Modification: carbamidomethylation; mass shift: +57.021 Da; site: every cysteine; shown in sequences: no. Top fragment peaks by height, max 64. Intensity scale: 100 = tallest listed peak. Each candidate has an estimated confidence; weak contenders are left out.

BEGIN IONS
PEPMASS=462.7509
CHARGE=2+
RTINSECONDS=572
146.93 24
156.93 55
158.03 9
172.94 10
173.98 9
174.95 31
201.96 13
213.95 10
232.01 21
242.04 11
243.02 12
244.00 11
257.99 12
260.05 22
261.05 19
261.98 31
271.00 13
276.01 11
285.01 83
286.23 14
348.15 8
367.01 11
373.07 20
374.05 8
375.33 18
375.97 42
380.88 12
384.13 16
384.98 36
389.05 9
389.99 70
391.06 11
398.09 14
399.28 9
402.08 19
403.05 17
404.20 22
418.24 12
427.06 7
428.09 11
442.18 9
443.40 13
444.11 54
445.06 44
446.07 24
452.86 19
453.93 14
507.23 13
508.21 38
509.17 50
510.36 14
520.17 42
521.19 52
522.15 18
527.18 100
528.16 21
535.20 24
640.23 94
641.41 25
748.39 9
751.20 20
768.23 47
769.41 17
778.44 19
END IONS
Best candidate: GVQLHNEK
Posterior probability: 99%
Runners-up: none in contention
Molecular formula: C39H65N13O13
Cleavages seen: 6 of 7
From protein: Ribosomal small subunit pseudouridine synthase A (rsuA, P0AA45)
Position in protein: 151-158
Taxon: Escherichia coli
Precursor neutral mass: 923.487 Da
Ion assignments: y1 146.93, b2 156.93, y2-H2O 257.99, y2 276.01, b3 285.01, y3-NH3 373.07, y3 389.99, y3 isotope 391.06, b4 398.09, y4 527.18, y4 isotope 528.16, b5 535.20, y5 640.23, y5 isotope 641.41, y6-NH3 751.20, y6 768.23, y6 isotope 769.41

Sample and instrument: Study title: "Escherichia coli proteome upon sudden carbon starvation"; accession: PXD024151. Sample from Escherichia coli. Cells lysed in urea/SDS with bead beating, reduced, alkylated, S-trap trypsin digestion, C18 desalting; nano reversed-phase C18 LC, 150 min gradient, LTQ Orbitrap Elite data-dependent top-20 CID. Experimental condition: material: cells. The sample was digested using trypsin. Instrument and fragmentation method: LTQ Orbitrap Elite, CID. The fragment scans are low resolution (about ±0.5 m/z).